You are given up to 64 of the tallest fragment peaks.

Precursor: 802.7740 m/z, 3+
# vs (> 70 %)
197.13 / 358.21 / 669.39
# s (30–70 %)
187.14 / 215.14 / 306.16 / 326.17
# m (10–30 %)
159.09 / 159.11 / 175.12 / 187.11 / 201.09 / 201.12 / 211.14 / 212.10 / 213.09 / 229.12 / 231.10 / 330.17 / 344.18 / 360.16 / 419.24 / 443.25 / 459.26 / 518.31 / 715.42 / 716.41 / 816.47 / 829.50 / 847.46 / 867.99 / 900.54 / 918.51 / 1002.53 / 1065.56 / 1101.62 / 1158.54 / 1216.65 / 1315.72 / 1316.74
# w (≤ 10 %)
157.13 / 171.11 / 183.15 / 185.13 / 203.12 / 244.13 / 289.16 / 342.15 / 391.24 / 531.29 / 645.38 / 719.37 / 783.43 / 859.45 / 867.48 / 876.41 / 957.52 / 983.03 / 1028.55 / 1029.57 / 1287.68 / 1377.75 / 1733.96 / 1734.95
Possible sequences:
1) LTEVMVPAHIVTLDAFPLTPNK (firm)
Mods: none
Chemical formula: C111H180N26O31S
Theoretical neutral mass: 2405.3029 Da
Intensity explained: 63%
Backbone bonds with an ion: 11 of 21
Taxon: Ruegeria pomeroyi
Residues the ladder does not order: L1-T2, M5-V6, P7-A8, H9-I10, T12-L13, D14-F16, P17-L18, P20-K22
Ions assigned:
183.15	int(PL-CO)
187.14	a_2
197.13	b_2-H2O
201.12	int(VT)
211.14	int(PL)
212.10	int(PN)
213.09	int(TE-H2O)
215.14	b_2
229.12	int(EV)
231.10	int(TE)
244.13	y_2-NH3
306.16	int(PAH)
326.17	b_3-H2O
330.17	int(TEV)
342.15	int(EVM-H2O)
344.18	b_3
358.21	y_3
360.16	int(EVM)
419.24	int(PAHI)
443.25	b_4
459.26	y_4
518.31	int(PAHIV)
669.39	y_6
783.43	y_14++
867.48	y_16++
1002.53	y_9
1216.65	y_11
1315.72	y_12
1733.96	y_16
1734.95	y_16 M+1

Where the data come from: The study covers Alteromonas macleodii and Ruegeria pomeroyi DSS-3. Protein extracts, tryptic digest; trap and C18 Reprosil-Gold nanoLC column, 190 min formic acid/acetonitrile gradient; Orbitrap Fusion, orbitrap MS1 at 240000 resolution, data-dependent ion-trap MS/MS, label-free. Conditions of this sample: strain: DSS-3; material: cells; medium: acetate. Protein cleavage by trypsin. Recorded on Orbitrap Fusion.